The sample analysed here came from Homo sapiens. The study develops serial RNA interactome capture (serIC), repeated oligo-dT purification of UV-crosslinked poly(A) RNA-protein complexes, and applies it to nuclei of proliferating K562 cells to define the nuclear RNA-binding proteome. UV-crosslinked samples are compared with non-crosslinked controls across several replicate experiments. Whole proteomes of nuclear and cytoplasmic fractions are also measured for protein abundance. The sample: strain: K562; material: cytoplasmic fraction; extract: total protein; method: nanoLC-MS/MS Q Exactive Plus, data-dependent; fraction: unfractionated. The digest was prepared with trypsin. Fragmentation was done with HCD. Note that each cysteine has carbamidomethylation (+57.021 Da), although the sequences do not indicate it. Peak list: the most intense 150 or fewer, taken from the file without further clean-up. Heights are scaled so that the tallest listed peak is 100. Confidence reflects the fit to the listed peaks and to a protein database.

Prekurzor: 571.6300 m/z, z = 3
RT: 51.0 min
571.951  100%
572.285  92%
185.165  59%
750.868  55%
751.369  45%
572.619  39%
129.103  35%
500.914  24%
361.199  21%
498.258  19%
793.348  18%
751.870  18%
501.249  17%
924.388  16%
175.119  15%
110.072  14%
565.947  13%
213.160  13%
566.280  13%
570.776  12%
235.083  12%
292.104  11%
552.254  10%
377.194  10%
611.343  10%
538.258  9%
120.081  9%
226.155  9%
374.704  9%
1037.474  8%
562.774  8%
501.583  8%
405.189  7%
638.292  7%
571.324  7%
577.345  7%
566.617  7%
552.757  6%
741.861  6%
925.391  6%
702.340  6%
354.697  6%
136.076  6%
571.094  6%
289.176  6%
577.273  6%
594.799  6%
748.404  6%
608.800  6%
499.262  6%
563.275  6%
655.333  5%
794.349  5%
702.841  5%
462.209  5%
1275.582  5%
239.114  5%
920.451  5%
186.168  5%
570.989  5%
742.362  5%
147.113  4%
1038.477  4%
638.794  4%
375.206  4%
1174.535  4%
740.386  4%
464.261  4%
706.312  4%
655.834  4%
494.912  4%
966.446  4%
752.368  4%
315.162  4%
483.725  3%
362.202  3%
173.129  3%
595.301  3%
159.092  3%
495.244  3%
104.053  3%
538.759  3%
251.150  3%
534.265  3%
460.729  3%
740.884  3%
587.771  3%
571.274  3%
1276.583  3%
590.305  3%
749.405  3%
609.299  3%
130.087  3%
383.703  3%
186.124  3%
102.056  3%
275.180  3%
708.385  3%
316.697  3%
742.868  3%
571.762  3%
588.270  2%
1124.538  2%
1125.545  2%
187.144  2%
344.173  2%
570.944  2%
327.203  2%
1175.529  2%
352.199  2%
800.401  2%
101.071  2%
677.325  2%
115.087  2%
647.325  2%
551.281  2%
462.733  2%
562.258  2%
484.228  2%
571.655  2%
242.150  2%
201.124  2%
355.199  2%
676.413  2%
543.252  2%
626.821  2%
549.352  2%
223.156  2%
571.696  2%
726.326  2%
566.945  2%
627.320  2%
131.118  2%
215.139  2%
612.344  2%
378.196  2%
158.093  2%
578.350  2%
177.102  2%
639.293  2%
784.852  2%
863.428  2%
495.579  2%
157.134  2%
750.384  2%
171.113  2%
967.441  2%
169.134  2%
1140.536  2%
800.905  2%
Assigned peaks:
ion	m/z
Imm-E	102.056
Imm-M	104.053
Imm-H	110.072
y1-NH3	158.093
Imm-W	159.092
y1	175.119
a2	185.165
a2 13C	186.168
b2	213.160
int HL-CO	223.156
int PK	226.155
int TH	239.114
int HL	251.150
int PKT	327.203
y2-NH3	344.173
int THL	352.199
y2	361.199
y2 13C	362.202
int PKTH	464.261
y12(3+)	500.914
y12(3+) 13C	501.249
y12(3+) 13C2	501.583
y4	577.273
int PKTHL	577.345
int PKTHL 13C	578.350
y9(2+)	587.771
y9(2+) 13C	588.270
y10(2+)	638.292
y10(2+) 13C	638.794
y10(2+) 13C2	639.293
b6	676.413
y11(2+)	702.340
y11(2+) 13C	702.841
y5	706.312
int PKTHLM	708.385
y12-H2O(2+)	741.861
y12-H2O(2+) 13C	742.362
y12-H2O(2+) 13C2	742.868
y12(2+)	750.868
y12(2+) 13C	751.369
y12(2+) 13C2	751.870
y12(2+) 13C3	752.368
y6	793.348
y6 13C	794.349
y13(2+)	800.401
y13(2+) 13C	800.905
y7	924.388
y7 13C	925.391
y8	1037.474
y8 13C	1038.477
y9	1174.535
y9 13C	1175.529
y10	1275.582
y10 13C	1276.583
Top candidate: LVPKTHLMSESEWR (firm)
Modified residues: none | Elemental formula: C76H121N21O22S | Monoisotopic mass: 1711.8716 Da | Protein: Cyclin-dependent kinases regulatory subunit 1 (CKS1B, P61024) | Neutral mass: 1711.868 Da | Stretches of unproven order: S11-E12